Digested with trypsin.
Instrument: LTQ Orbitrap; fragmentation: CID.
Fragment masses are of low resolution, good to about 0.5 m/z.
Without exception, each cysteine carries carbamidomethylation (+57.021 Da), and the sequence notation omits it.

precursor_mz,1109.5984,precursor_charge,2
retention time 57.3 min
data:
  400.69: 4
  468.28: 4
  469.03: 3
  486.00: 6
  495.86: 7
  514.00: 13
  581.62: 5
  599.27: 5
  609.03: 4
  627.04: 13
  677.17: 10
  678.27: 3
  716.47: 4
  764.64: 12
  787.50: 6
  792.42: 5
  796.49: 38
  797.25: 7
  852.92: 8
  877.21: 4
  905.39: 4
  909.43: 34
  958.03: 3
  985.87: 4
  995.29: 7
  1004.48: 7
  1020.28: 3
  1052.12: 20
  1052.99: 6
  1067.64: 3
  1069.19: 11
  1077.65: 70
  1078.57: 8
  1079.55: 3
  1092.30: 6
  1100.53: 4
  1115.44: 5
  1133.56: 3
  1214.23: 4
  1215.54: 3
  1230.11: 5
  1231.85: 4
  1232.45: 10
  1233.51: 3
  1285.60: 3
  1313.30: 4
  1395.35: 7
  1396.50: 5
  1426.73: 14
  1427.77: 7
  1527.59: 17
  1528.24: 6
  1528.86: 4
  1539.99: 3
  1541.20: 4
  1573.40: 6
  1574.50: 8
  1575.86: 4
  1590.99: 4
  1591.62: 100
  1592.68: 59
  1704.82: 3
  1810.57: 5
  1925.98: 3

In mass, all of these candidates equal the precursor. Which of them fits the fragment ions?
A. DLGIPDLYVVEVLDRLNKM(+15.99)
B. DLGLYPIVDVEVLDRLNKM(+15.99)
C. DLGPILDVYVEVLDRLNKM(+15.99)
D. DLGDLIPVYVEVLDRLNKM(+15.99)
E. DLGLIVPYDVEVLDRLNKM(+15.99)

Answer D: DLGDLIPVYVEVLDRLNKM(+15.99). Matched b and y fragment ions: 13 for A, 12 for B, 15 for C, 21 for D and 12 for E.

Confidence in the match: very high
What each peak is: 486.00 [a(5)]; 514.00 [b(5)]; 599.27 [a(6)]; 609.03 [b(6)-H2O]; 627.04 [b(6)]; 677.17 [y(5)]; 678.27 [y(5) M+1]; 792.42 [y(6)]; 796.49 [y(13) 2+]; 852.92 [y(14) 2+]; 905.39 [y(7)]; 909.43 [y(15) 2+]; 995.29 [y(17) 2+]; 1004.48 [y(8)]; 1052.12 [y(18) 2+]; 1100.53 [prec-H2O 2+]; 1115.44 [y(9)-H2O]; 1133.56 [y(9)]; 1215.54 [y(10)-NH3]; 1232.45 [y(10)]; 1233.51 [y(10) M+1]; 1285.60 [a(12)]; 1313.30 [b(12)]; 1426.73 [b(13)]; 1427.77 [b(13) M+1]; 1574.50 [y(13)-NH3]; 1591.62 [y(13)]; 1592.68 [y(13) M+1]; 1704.82 [y(14)]